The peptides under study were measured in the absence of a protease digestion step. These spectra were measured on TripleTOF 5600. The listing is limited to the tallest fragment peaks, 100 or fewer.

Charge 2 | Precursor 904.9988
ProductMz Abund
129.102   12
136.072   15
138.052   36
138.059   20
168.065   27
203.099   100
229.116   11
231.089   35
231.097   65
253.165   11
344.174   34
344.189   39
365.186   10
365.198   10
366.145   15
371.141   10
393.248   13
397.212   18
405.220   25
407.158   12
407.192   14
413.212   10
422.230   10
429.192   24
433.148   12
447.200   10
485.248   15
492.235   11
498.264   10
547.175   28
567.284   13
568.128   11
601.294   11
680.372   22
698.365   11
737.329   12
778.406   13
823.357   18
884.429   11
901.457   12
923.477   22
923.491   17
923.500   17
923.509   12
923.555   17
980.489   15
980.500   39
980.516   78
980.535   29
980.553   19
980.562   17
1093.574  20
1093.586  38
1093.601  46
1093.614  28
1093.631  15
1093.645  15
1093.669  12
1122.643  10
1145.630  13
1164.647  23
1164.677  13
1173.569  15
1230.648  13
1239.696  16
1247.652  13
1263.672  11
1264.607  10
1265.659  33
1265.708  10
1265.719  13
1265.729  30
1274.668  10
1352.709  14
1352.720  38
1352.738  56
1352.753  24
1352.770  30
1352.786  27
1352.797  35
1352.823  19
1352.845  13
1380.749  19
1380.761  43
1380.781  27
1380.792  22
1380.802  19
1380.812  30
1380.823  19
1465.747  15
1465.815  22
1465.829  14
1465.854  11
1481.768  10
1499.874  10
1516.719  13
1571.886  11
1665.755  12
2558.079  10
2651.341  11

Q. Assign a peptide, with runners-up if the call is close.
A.
- TELLSTALGPRQLPEPS	0.99

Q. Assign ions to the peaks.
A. 203.099: y2, 429.192: y4, 923.491: y8, 980.516: y9, 1093.601: y10, 1164.647: y11, 1265.708: y12, 1352.720: y13, 1465.815: y14, 231.097: b2, 344.189: b3, 1380.781: b13, 1247.652: y12-H2O, 698.365: b7-H2O, 1122.643: b11-NH3, 1352.786: a13

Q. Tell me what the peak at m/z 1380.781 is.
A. m/z 1380.781 is assigned as b13, that is, the first 13 residues (TELLSTALGPRQL), charge 1+.

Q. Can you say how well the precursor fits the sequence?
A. The calculated m/z equals 904.9913; accordingly, the error equals +8.3 ppm.